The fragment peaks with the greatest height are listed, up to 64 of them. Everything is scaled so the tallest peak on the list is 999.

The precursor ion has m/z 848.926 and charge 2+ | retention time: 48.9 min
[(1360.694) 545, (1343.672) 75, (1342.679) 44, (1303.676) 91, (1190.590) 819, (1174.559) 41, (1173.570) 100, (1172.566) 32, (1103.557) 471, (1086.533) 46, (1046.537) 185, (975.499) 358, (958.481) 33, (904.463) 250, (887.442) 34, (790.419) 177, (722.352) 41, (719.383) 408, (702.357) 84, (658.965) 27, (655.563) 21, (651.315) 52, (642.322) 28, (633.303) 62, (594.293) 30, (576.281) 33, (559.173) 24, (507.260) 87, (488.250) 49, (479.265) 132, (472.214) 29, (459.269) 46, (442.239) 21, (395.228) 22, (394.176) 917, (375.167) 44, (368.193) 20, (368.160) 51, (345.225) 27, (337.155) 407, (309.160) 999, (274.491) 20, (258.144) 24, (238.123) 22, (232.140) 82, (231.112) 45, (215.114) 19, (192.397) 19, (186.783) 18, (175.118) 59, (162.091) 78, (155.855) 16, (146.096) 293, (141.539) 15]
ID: (+26)-YFGLSGAANAPYNLGR [0.85]; else another sequence or form [0.15]
Mods: an acetaldehyde adduct on the N-terminus
Theoretical neutral mass: 1695.8369 Da
Bond coverage: 13 of 15
Species: Flavobacterium johnsoniae
Order not fixed by the main ion series: Y1-F2, P11-Y12
Explained peaks: 162.091 -> a1, 175.118 -> y1, 215.114 -> y2-NH3, 232.140 -> y2, 258.144 -> GLS internal, 309.160 -> a2, 337.155 -> b2, 345.225 -> y3, 375.167 -> PYN internal, 394.176 -> b3, 442.239 -> y4-NH3, 459.269 -> y4, 479.265 -> a4, 488.250 -> y9++, 507.260 -> b4, 576.281 -> b5-H2O, 594.293 -> b5, 633.303 -> b6-H2O, 651.315 -> b6, 702.357 -> y6-NH3, 719.383 -> y6, 722.352 -> b7, 790.419 -> y7, 887.442 -> y8-NH3, 904.463 -> y8, 958.481 -> y9-NH3, 975.499 -> y9, 1046.537 -> y10, 1086.533 -> y11-NH3, 1103.557 -> y11, 1173.570 -> y12-NH3, 1190.590 -> y12, 1303.676 -> y13, 1342.679 -> y14-H2O, 1343.672 -> y14-NH3, 1360.694 -> y14

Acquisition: The biological material was derived from Flavobacterium johnsoniae UW101. Sample conditions: strain: UW101; extract: SDS-PAGE gel bands, trypsin digest. Enzyme: trypsin. Acquisition was done on Orbitrap Fusion Lumos.